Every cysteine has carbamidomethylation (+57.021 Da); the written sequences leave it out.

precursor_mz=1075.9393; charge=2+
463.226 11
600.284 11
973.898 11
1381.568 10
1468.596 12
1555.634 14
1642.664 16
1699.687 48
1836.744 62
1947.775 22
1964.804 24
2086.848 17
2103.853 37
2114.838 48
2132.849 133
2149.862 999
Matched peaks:
| m/z | ion |
|---|---|
| 463.226 | y5 |
| 600.284 | y6 |
| 1381.568 | y14 |
| 1468.596 | y15 |
| 1555.634 | y16 |
| 1642.664 | y17 |
| 1699.687 | y18 |
| 1836.744 | y19 |
| 1964.804 | y20 |
| 1947.775 | y20-NH3 |
| 973.898 | y20-H2O^2+ |
Peptide candidates:
#1 GEQHGSSSGSS(+27.99)SSYGQHGSGSR (10%)
#2 GEQHGSSSGSSS(+27.99)SYGQHGSGSR (10%)
#3 GEQHGSSSGSSSS(+27.99)YGQHGSGSR (10%)
#4 GEQHGSSSGS(+27.99)SSSYGQHGSGSR (10%)
Positional isomers that this scan does not fully resolve.
Neutral mass: 2149.864 Da

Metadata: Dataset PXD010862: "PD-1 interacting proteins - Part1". Sampled organism(s): Mus musculus. Cleaved with trypsin. The spectra were recorded on Orbitrap Fusion Lumos. Fragment m/z values are singly charged equivalents where a charge could be assigned, and as recorded otherwise.